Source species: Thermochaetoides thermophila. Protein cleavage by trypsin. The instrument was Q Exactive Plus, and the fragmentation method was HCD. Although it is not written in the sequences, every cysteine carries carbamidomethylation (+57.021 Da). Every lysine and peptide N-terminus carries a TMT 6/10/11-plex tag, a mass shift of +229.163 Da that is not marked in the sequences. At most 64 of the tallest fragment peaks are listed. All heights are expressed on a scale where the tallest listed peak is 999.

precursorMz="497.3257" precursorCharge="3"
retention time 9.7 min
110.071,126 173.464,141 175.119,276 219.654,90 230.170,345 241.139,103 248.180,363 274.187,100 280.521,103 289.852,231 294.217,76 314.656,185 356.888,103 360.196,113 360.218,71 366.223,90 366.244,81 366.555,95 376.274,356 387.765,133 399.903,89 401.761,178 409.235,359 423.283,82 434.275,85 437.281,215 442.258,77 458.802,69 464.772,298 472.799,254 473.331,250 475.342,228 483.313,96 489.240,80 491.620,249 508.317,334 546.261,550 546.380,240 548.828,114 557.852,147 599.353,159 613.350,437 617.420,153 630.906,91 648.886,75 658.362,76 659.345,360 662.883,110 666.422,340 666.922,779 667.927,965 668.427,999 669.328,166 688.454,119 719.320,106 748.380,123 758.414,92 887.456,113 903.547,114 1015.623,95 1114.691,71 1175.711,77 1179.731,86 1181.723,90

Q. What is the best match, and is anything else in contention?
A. KSGAAAAVK (secure)

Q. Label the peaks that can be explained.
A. 230.17 (intact tag), 294.22 (b(1)^2+), 366.24 (b(3)^2+), 376.27 (y(1)), 401.76 (b(4)^2+), 437.28 (b(5)^2+), 472.80 (b(6)^2+), 475.34 (y(2)), 508.32 (b(7)^2+), 546.38 (y(3)), 557.85 (b(8)^2+), 617.42 (y(4)), 688.45 (y(5)), 903.55 (y(8)), 1015.62 (b(7)), 1114.69 (b(8))

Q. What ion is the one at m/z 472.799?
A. The signal at m/z 472.799 is annotated b(6)^2+: the first 6 residues (KSGAAA), charge 2+.